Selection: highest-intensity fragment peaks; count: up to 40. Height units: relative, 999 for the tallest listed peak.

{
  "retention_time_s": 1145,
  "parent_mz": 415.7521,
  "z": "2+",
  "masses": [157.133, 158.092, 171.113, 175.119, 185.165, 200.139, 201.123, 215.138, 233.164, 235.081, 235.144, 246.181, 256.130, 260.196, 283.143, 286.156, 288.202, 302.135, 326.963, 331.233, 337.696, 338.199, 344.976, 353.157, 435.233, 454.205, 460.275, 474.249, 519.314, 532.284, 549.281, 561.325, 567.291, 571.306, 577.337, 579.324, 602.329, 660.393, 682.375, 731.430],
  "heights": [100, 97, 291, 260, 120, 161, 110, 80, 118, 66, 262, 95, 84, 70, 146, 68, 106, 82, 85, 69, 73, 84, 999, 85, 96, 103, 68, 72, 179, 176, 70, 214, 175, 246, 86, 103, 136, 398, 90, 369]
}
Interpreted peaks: 660.393 y6, 731.430 y7, 171.113 b2, 571.306 b6, 561.325 y5, 302.135 int. TEA, 260.196 y2, 331.233 y3, 460.275 y4
Peptide call: VAVTEALK - 0.99
Mods: none; Formula: C37H67N9O12; Theoretical neutral mass: 829.4909 Da; Precursor error: -1.5 ppm; Share of listed intensity explained: 29%; Backbone bonds with an ion: 6 of 7; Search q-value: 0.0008; Precursor neutral mass: 829.490 Da; Residues whose order the peaks leave open: L7-K8

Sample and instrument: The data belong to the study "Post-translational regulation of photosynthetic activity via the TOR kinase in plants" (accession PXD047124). Derived from Nicotiana benthamiana. The sample: material: leaf; treatment: biotin labelling; time: 30 min; extract: streptavidin enrichment of biotinylated proteins. The protease here was trypsin. Fragment spectra were generated by HCD and measured on Q Exactive.